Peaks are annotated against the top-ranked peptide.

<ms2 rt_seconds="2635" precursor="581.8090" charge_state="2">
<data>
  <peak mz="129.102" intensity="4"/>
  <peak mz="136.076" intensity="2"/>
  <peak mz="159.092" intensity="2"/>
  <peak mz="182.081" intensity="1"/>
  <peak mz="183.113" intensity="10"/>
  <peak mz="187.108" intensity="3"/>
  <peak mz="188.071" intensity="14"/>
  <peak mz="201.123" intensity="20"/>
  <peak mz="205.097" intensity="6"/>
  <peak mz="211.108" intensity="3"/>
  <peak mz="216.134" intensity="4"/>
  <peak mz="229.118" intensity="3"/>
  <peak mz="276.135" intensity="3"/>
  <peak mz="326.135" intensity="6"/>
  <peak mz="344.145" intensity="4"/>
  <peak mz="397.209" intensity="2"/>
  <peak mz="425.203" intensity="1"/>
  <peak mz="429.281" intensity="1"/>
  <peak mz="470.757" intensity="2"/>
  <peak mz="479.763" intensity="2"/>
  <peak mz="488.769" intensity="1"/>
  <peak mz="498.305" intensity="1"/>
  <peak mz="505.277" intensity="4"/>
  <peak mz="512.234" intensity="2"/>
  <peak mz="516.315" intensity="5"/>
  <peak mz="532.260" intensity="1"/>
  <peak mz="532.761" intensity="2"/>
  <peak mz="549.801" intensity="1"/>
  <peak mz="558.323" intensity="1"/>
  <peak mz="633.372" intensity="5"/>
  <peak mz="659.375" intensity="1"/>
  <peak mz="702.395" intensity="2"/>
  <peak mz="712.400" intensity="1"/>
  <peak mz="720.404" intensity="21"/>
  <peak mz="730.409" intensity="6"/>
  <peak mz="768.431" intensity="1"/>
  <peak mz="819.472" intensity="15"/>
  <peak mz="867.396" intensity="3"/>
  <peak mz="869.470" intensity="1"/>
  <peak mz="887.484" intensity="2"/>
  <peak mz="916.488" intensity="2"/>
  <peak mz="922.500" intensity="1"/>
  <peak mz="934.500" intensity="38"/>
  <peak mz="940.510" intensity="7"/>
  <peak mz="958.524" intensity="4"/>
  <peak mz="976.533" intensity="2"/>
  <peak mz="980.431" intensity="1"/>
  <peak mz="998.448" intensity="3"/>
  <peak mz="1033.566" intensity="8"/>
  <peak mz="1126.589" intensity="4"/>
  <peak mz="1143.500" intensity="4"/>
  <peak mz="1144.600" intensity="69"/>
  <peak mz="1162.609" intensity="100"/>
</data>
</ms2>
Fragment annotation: 159.09 [imm. W], 201.12 [a2], 205.10 [y1], 211.11 [b2-H2O], 229.12 [b2], 276.14 [y2], 326.14 [b3-H2O], 344.15 [b3], 425.20 [b4-H2O], 429.28 [int(KKTA)], 470.76 [b9-H2O 2+], 479.76 [b9 2+], 505.28 [y4], 512.23 [b5-H2O], 633.37 [y5], 702.40 [y6-H2O], 720.40 [y6], 768.43 [b7-H2O], 819.47 [y7], 869.47 [b8-H2O], 887.48 [b8], 916.49 [y8-H2O], 934.50 [y8], 940.51 [b9-H2O], 958.52 [b9], 1033.57 [y9], 1162.61 [precursor]
Leading candidate: EVDVSKKTAW - 0.99
Molecular formula: C52H83N13O17; Precursor error: +0.4 ppm; Intensity explained: 64%; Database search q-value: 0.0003; Measured neutral mass: 1161.603 Da; Order taken from the database: K7-T8

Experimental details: Sample species: Homo sapiens. Sample details: material: primary tumor tissue (large intestine); clinical group: colorectal adenocarcinoma; extract: HLA class I peptides (W6/32 immunoprecipitation). The spectra come from peptides that were not subjected to protease digestion. Spectra from Orbitrap Ascend.